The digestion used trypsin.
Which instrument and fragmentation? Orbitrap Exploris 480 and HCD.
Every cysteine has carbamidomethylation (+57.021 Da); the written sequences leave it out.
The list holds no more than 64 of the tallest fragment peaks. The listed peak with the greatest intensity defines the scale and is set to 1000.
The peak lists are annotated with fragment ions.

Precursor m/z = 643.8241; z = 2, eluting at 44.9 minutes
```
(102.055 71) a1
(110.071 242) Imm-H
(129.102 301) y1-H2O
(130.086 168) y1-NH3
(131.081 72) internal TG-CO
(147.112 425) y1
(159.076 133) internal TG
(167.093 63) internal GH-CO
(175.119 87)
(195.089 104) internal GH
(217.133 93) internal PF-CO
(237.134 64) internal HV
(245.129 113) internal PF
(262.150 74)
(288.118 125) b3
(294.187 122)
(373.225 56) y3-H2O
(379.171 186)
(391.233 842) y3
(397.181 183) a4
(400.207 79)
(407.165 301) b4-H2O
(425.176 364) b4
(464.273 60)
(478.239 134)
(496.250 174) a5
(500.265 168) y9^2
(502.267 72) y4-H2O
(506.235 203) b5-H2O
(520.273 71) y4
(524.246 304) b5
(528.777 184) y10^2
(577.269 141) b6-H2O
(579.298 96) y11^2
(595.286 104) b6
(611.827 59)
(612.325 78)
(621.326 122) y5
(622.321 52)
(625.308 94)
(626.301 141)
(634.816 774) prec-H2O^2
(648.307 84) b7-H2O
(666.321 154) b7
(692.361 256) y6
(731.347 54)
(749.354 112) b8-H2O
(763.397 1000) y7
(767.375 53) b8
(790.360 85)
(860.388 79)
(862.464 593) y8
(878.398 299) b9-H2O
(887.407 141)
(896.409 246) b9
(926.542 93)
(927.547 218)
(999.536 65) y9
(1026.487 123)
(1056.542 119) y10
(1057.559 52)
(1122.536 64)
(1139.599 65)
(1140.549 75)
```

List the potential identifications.
ETGHVAATEPFK (0.99)

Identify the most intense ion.
mz=763.397; ion=y7; description=the last 7 residues (AATEPFK), charge 1+